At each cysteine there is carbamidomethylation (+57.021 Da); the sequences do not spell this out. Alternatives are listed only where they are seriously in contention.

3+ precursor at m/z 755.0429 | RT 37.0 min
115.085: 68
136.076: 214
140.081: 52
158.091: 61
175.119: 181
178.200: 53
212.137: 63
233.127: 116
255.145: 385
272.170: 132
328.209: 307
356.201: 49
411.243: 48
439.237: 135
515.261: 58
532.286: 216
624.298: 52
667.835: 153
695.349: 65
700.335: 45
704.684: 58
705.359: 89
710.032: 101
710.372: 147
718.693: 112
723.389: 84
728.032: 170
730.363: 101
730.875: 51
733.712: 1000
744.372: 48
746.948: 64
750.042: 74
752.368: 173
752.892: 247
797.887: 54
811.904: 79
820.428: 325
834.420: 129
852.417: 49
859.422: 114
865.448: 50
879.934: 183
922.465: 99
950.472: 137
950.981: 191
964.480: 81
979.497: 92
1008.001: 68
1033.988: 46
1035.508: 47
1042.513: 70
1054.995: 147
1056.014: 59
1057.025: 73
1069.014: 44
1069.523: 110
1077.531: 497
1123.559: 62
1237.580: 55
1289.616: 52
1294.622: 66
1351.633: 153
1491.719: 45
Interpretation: R(me2)GNM(ox)PQR(me2)GGGGGSGGIGYPYPR
How sure: favoured, 80%
Marked peaks: 175.12 = y1, 272.17 = y2, 532.29 = y4, 695.35 = y5, 752.37 = y6, 865.45 = y7, 922.47 = y8, 979.50 = y9, 1123.56 = y11, 1237.58 = y13, 1294.62 = y14, 1351.63 = y15, 356.20 = b3, 158.09 = y1-NH3, 255.15 = y2-NH3, 515.26 = y4-NH3, 439.24 = b4-CH4SO, 328.21 = a3, 733.71 = p-CH4SO³⁺, 136.08 = imm Y

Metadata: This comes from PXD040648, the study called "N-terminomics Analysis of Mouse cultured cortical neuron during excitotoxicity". The biological material was derived from Mus musculus. Sample details: strain: C57BL/6; material: primary cortical neurons (embryonic, 7 days in vitro); medium: neurobasal medium with B27; extract: N-terminal peptide enrichment (TAILS); fraction: fraction 2. Proteolytic enzyme: trypsin. Instrument and fragmentation method: LTQ Orbitrap, HCD.